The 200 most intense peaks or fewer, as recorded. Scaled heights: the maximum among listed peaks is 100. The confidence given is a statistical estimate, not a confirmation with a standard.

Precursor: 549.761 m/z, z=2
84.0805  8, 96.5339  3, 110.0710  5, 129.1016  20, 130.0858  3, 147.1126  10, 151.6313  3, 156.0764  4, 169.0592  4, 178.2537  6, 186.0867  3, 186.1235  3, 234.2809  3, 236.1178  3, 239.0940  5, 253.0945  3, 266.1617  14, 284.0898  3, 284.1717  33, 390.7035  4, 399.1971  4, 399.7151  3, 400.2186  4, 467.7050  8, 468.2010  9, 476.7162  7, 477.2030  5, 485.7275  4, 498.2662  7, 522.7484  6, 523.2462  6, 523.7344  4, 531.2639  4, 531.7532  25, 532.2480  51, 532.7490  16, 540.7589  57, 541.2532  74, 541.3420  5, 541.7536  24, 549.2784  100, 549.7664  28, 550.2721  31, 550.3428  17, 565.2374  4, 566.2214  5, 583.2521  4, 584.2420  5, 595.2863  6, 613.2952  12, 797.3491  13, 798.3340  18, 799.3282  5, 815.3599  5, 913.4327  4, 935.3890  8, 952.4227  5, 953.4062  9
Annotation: y1 147.1126, y2 284.1717, y3 399.1971, y4 498.2662, y5 613.2952, y7++ 399.7151, y8 913.4327, y9++ 485.7275, b2 186.0867, b8 815.3599, b9 952.4227, b9++ 476.7162, y1-H2O 129.1016, y1-NH3 130.0858, y2-H2O 266.1617, y5-H2O 595.2863, y7-H2O++ 390.7035, b2-NH3 169.0592, b3-NH3 284.0898, b6-H2O 583.2521, b6-NH3 584.2420, b8-H2O 797.3491, b8-NH3 798.3340, b9-NH3 935.3890, b9-H2O++ 467.7050, b9-NH3++ 468.2010, prec-H2O++ 540.7589, prec-NH3++ 541.2532, internal GK 186.1235, internal DH 253.0945, internal GKDV 400.2186, imm K-NH3 84.0805, imm H 110.0710, prec-NH3++ isotope 541.7536
Leading candidate: QGDGKDVDHK (near certain)
Modified residues: none | Chemical formula: C44H71N15O18 | Theoretical neutral mass: 1097.5102 Da | Explained intensity: 53% | Backbone bonds with an ion: 8 of 9 | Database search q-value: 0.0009 | Peptide ends: one end was not made by the enzyme | Residues the ladder does not order: G4-K5

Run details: Sample details: organism: Saccharomyces cerevisiae. Cleaved with trypsin. Precursor fragmentation: HCD.